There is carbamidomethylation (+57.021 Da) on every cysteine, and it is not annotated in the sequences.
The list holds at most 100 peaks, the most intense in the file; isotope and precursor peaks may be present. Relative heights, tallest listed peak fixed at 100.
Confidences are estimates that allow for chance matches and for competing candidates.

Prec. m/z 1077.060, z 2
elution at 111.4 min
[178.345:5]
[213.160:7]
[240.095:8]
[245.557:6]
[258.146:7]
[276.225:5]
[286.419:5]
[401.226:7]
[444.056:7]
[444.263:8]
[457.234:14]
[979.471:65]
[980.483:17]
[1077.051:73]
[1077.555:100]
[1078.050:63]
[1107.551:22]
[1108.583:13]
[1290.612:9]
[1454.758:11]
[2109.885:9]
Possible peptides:
1) LVEDLESFLKPYSVEEQK: 90%
Modified residues: none
Chemical formula: C98H153N21O33
Theoretical neutral mass: 2152.0940 Da
Matched intensity: 78%
Backbone bonds with an ion: 5 of 17
Neutral mass: 2152.105 Da
Peaks accounted for: 213.160 is b2, 258.146 is y2-NH3, 457.234 is b4, 979.471 is y8, 1077.051 is parent++, 1077.555 is parent++ isotope, 1078.050 is parent++ 2nd isotope, 1107.551 is y9, 1454.758 is y12

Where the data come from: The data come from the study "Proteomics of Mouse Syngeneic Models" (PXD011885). Sample origin: Mus musculus. Sample details: strain: 4T1; tumor type: breast cancer; extract: membrane-enriched fraction. Digestion protease: trypsin. Fragmentation by HCD; spectra measured on Q Exactive.